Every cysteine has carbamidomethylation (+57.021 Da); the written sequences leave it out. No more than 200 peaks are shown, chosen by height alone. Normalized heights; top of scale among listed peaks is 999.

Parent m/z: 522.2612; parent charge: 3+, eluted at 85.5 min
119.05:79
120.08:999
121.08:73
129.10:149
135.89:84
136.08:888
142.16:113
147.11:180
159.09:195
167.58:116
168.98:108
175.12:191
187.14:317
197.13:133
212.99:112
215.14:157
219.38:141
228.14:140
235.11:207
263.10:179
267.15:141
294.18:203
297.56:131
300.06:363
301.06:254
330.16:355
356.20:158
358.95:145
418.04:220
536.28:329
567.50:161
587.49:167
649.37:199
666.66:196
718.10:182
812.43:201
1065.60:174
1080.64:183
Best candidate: TLDFFEYLNQFK, probability 0.99
Mods: none
Molecular formula: C76H105N15O21
Calculated mass: 1563.7609 Da
Precursor mass error: +0.5 ppm
Share of listed intensity explained: 58%
Bonds covered: 7 of 11
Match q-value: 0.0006
Neutral mass: 1563.762 Da
Residues the ladder does not order: T1-L2, F4-E6, N9-Q10
Peaks accounted for: [(147.11, "y1"), (294.18, "y2"), (536.28, "y4"), (649.37, "y5"), (812.43, "y6"), (215.14, "b2"), (330.16, "b3"), (129.10, "y1-18"), (197.13, "b2-18"), (187.14, "a2"), (228.14, "internal-LN"), (235.11, "internal-DF-28"), (263.10, "internal-DF"), (356.20, "internal-LNQ"), (120.08, "F immonium"), (136.08, "Y immonium"), (121.08, "F immonium iso1")]

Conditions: Enzyme: trypsin. Acquired with HCD fragmentation.